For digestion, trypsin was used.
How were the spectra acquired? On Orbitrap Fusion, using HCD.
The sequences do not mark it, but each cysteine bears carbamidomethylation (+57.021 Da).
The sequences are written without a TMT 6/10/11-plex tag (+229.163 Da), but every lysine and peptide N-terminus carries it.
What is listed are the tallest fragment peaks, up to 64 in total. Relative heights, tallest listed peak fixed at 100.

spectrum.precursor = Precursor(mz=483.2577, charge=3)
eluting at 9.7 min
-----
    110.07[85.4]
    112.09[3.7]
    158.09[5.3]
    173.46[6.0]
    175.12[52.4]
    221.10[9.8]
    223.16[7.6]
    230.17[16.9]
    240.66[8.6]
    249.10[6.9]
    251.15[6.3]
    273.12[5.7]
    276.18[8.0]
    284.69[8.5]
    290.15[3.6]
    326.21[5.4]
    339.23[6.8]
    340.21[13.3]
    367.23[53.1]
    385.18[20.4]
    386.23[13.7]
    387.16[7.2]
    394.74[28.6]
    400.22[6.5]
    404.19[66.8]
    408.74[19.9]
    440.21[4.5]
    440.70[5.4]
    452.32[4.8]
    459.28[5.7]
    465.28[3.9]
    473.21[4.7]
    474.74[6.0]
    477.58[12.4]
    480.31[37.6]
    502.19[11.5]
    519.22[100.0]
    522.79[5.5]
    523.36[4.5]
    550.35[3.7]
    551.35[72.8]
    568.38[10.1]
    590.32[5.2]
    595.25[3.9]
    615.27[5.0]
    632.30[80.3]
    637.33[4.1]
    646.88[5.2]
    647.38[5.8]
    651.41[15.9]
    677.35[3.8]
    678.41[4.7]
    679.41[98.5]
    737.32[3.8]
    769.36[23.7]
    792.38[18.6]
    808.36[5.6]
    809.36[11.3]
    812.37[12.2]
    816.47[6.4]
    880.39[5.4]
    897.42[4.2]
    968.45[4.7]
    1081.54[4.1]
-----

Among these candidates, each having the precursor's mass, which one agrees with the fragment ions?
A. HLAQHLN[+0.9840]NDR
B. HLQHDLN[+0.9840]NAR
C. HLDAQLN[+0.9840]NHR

Option: A; peptide: HLAQHLN[+0.9840]NDR. Totals of matched b and y ions: 22 for A, 7 for B and 7 for C.

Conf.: 0.99
Interpreted peaks:
110.07: Imm-H
112.09: Imm-R-NH3
158.09: y1-NH3
175.12: y1
223.16: HL-CO internal
230.17: tag ion
240.66: b2++
251.15: HL internal
273.12: y2-NH3
276.18: b3++
290.15: y2
339.23: a1
340.21: b4++
367.23: b1
385.18: y6++
387.16: y3-NH3
400.22: b5-NH3++
404.19: y3
408.74: b5++
440.21: y7-H2O++
440.70: y7-NH3++
452.32: a2
465.28: b6++
477.58: p-NH3+++
480.31: b2
502.19: y4-NH3
519.22: y4
522.79: b7++
523.36: a3
551.35: b3
615.27: y5-NH3
632.30: y5
637.33: b9++
651.41: a4
679.41: b4
769.36: y6
816.47: b5
880.39: y7-NH3
897.42: y7
968.45: y8
1081.54: y9